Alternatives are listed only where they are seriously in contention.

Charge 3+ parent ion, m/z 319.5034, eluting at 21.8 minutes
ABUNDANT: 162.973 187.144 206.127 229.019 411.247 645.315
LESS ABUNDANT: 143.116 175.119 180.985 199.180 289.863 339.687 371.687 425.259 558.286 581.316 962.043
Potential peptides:
1. TLPSM(ox)VHR, secure
Modified residues: oxidation on M5
Monoisotopic mass: 955.4909 Da
Mass error: -2.7 ppm
Intensity explained: 59%
Cleavages seen: 4 of 7
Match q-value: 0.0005
Organism: Homo sapiens
Neutral mass: 955.488 Da
Fragment assignments: 411.25 y3, 187.14 a2, 206.13 y3++, 175.12 y1, 371.69 y6++, 581.32 y5-CH4SO, 558.29 y4, 339.69 y6-CH4SO++

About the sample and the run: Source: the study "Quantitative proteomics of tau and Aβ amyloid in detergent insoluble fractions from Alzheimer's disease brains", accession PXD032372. Taxonomy: Homo sapiens. Sarkosyl-insoluble pellets from frontal cortex of Alzheimer's disease brains were analysed by quantitative proteomics to measure amyloid-beta and tau peptides and their modifications. All runs are from AD brains; there is no control group. The sample: material: frontal cortex; clinical group: Alzheimer's disease. The digesting enzyme was trypsin. Spectra were recorded on Orbitrap Eclipse using HCD fragmentation.